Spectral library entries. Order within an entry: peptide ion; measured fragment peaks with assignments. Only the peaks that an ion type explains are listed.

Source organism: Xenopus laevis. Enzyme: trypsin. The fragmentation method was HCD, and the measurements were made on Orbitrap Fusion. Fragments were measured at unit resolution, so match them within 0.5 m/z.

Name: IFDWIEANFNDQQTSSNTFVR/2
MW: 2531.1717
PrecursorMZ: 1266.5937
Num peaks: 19
159.2 43 Imm-W
175.2 59 y1
261.2 35 b2
376.1 100 b3
421.3 25 y3
534.3 53 a4
562.1 53 b4
647.4 27 a5
675.3 28 b5
698.8 63 y12²⁺
723.5 59 y6
772.5 22 y13²⁺
810.3 29 y7
911.4 61 y8
1119.5 32 b9-NH3
1167.5 45 y10
1396.6 56 y12
1397.7 36 y12+i
1657.7 30 y14
Certainty: almost certain, 99%

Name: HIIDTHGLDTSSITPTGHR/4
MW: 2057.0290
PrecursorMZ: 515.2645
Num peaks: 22
175.1 39 y1
223.1 35 a2
251.1 30 b2
284.2 47 y5²⁺
369.2 15 y3
387.6 14 b7²⁺
444.3 15 b8²⁺
470.3 40 y4
479.2 22 b4
501.9 30 b9²⁺
567.3 100 y5
568.3 39 y5+i
630.4 65 b12-H2O²⁺
639.4 15 b12²⁺
668.3 14 y6
869.4 3 b8-H2O
887.5 4 b8
904.5 3 y17²⁺
1002.5 2 b9
1259.6 3 b12-H2O
1260.7 2 b12-H2O+i
1277.6 1 b12
Certainty: almost certain, 99%

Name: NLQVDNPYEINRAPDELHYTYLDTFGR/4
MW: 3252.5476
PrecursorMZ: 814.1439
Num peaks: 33
136.0 14 Imm-Y
175.1 9 y1
200.1 100 a2
215.1 6 y2-NH3
228.1 37 b2
338.2 7 b3-H2O
339.2 9 b3-NH3
356.1 26 b3
357.2 8 b3+i
455.2 7 b4
480.2 29 y4
481.2 5 y4+i
595.2 9 y5
637.0 29 y10²⁺
693.4 10 y11²⁺
708.3 13 y6
728.0 9 y18³⁺
757.8 19 y12²⁺
857.5 58 y21³⁺
895.8 50 y22³⁺
934.0 52 y23³⁺
972.4 42 y8
973.4 27 y8+i
1009.7 18 y25³⁺
1135.4 46 y9
1136.5 33 y9+i
1237.3 11 y20²⁺
1273.5 9 b21²⁺
1285.8 39 y21²⁺
1342.8 15 y22²⁺
1400.2 18 y23²⁺
1513.7 4 y25²⁺
1527.7 3 b13
Certainty: almost certain, 99%